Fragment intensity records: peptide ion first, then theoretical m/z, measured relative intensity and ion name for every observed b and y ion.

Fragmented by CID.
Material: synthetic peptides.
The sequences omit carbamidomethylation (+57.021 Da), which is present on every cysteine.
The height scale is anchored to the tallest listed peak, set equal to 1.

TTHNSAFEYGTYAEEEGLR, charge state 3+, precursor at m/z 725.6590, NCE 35
288.203;0.08 y2
340.162;0.02 b3
345.224;0.27 y3
444.696;0.06 b8++
474.267;0.27 y4
483.730;0.11 y8++
526.228;0.11 b9++
534.254;0.11 y9++
541.237;0.03 b5
554.738;0.15 b10++
562.765;0.05 y10++
603.310;0.35 y5
605.262;0.33 b11++
612.274;0.06 b6
644.296;0.12 y11++
686.794;0.36 b12++
708.818;0.14 y12++
732.352;0.61 y6
759.342;0.09 b7
782.352;0.03 y13++
786.834;0.42 b14++
803.389;1.00 y7
851.355;0.33 b15++
888.385;0.32 b8
915.876;0.61 b16++
944.387;0.29 b17++
966.453;0.30 y8
986.937;0.06 y17++
1000.929;0.59 b18++
1051.448;0.18 b9
1067.500;0.08 y9
1108.469;0.11 b10
1124.522;0.12 y10
1209.517;0.08 b11
1287.585;0.02 y11

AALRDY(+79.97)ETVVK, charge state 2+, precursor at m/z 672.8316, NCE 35
246.181;0.28 y2
345.250;0.06 y3
385.665;0.01 b6++
412.267;0.06 b4
446.297;0.27 y4
500.710;0.16 b8++
527.294;0.34 b5
545.252;0.16 y8++
550.245;0.06 b9++
575.340;0.02 y5
599.779;0.03 b10++
601.794;0.20 y9++
637.313;0.10 y10++
770.323;0.04 b6
818.370;0.19 y6
899.366;0.45 b7
933.396;0.10 y7
1000.414;0.31 b8
1099.482;0.82 b9
1198.550;1.00 b10

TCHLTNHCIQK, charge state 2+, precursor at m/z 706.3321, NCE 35
262.086;0.03 b2
275.171;0.05 y2
364.163;0.01 b6++
388.255;0.06 y3
399.145;0.21 b3
400.198;0.07 y6++
450.721;0.02 y7++
507.263;0.04 y8++
512.229;0.35 b4
548.286;0.25 y4
569.250;0.15 b9++
575.793;1.00 y9++
613.276;0.16 b5
633.279;0.38 b10++
685.345;0.44 y5
727.319;0.04 b6
799.388;0.35 y6
864.378;0.19 b7
900.436;0.79 y7
1013.520;0.41 y8
1024.409;0.06 b8
1137.493;0.20 b9
1150.579;0.14 y9
1265.551;0.16 b10